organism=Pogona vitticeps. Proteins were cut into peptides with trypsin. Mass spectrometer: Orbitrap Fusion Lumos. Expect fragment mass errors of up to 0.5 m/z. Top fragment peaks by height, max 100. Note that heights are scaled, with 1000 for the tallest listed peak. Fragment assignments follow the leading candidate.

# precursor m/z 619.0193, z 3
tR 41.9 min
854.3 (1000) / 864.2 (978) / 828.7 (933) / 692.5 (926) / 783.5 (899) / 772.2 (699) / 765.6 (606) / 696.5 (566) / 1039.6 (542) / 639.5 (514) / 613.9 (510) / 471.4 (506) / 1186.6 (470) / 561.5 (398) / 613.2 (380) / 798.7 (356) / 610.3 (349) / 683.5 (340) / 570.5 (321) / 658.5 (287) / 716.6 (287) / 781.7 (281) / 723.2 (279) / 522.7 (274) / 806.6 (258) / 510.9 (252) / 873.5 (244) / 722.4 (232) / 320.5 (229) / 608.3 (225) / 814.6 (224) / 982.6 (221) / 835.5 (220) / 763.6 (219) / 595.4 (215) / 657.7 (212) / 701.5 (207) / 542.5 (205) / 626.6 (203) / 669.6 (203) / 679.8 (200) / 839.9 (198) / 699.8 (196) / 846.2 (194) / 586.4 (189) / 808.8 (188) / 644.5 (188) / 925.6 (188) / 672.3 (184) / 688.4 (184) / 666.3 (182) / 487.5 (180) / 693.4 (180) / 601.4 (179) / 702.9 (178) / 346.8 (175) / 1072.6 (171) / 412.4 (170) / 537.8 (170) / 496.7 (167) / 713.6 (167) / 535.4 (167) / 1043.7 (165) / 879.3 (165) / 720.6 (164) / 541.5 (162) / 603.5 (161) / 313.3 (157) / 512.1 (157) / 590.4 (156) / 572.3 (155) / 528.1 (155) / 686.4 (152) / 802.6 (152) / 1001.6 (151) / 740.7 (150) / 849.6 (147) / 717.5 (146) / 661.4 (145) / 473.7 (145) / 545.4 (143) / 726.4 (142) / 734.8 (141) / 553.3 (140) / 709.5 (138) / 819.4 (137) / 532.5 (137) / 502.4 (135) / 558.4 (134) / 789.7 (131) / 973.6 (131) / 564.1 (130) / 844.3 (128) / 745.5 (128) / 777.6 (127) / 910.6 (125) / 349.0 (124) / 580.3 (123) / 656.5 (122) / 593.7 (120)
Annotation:
ion	m/z
y4	471.4
y5	542.5
y6	639.5
y7	696.5
y8	783.5
y10	925.6
y11	982.6
y12	1039.6
y13	1186.6
y15²⁺	722.4
y16²⁺	772.2
y17²⁺	828.7
y18²⁺	864.2
b3	313.3
b4	412.4
b8	873.5
b10	1001.6
b11	1072.6
b12²⁺	580.3
b17²⁺	798.7
b14²⁺ or y14²⁺	657.7
precursor-H2O³⁺	613.2
Hits:
1) KAIVEKFGGAASGPAPNIK [0.99]
Mods: none
Monoisotopic mass: 1854.0363 Da
Protein: Smoothelin-like protein 1 isoform X1 (SMTNL1, A0ABM5F7Z4)
Residues: 318-336